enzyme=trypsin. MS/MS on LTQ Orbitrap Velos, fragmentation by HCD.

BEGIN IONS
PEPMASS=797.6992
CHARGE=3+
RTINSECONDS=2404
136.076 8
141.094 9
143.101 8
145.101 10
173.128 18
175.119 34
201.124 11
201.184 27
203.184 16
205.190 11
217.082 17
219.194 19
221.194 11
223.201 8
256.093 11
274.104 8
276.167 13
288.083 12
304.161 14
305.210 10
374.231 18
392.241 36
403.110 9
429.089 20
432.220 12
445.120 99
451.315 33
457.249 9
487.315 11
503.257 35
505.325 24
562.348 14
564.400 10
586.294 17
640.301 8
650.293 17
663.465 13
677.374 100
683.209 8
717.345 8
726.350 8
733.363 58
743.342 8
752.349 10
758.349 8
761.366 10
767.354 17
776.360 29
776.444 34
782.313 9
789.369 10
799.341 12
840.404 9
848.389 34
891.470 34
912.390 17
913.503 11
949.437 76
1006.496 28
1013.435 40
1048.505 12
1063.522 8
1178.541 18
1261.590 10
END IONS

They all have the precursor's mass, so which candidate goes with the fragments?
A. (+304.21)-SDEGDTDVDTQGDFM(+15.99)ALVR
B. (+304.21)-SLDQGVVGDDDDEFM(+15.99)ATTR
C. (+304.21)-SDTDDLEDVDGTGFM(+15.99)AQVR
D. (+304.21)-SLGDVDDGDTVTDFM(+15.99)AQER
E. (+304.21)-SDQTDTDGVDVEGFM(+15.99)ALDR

The answer is D, (+304.21)-SLGDVDDGDTVTDFM(+15.99)AQER.

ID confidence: firm
Peak labels:
- 175.119: y1
- 256.093: int. GDT-H2O
- 274.104: int. GDT
- 288.083: int. DDG
- 304.161: y2
- 305.210: cleaved tag
- 392.241: b1
- 403.110: int. DDGD
- 432.220: y3
- 487.315: b2-H2O
- 503.257: y4
- 505.325: b2
- 562.348: b3
- 586.294: y5-CH4SO
- 650.293: y5
- 677.374: b4
- 733.363: y6-CH4SO
- 776.360: precursor-CH4SO+++
- 776.444: b5
- 848.389: y7-CH4SO
- 891.470: b6
- 912.390: y7
- 949.437: y8-CH4SO
- 1006.496: b7
- 1013.435: y8
- 1048.505: y9-CH4SO
- 1063.522: b8
- 1178.541: b9
- 1261.590: b10-H2O